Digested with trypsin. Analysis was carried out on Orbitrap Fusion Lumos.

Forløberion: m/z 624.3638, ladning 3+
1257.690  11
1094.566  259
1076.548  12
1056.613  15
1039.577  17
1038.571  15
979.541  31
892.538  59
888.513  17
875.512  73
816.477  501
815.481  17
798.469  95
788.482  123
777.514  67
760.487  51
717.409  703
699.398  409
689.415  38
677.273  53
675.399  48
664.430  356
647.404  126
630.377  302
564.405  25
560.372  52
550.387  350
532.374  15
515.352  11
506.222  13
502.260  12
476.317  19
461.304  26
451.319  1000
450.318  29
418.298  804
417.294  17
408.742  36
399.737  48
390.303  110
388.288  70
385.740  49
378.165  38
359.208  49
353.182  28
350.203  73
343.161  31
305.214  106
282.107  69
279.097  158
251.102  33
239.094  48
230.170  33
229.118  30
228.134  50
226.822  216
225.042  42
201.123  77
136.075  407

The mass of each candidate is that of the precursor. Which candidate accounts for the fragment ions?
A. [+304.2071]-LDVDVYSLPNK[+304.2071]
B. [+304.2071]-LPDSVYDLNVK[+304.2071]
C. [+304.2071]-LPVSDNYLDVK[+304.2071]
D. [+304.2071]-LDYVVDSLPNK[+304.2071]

Candidate B. b and y ions that find a matching peak: 2 for A, 12 for B, 5 for C and 2 for D.

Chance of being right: 0.99
Ions assigned: 136.075 [immonium Y], 201.123 [internal DL-CO], 228.134 [internal LN], 229.118 [internal DL], 251.102 [internal YD-CO], 279.097 [internal YD], 305.214 [whole tag], 343.161 [internal DLN], 378.165 [internal VYD], 390.303 [a1], 418.298 [b1], 451.319 [y1], 506.222 [internal YDLN], 515.352 [b2], 532.374 [y2-H2O], 550.387 [y2], 630.377 [b3], 647.404 [y3-NH3], 664.430 [y3], 677.273 [internal PDSVYD], 689.415 [a4], 699.398 [b4-H2O], 717.409 [b4], 760.487 [y4-NH3], 777.514 [y4], 788.482 [a5], 798.469 [b5-H2O], 816.477 [b5], 875.512 [y5-NH3], 892.538 [y5], 979.541 [b6], 1038.571 [y6-NH3], 1039.577 [y6-NH3 M+1], 1076.548 [b7-H2O], 1094.566 [b7]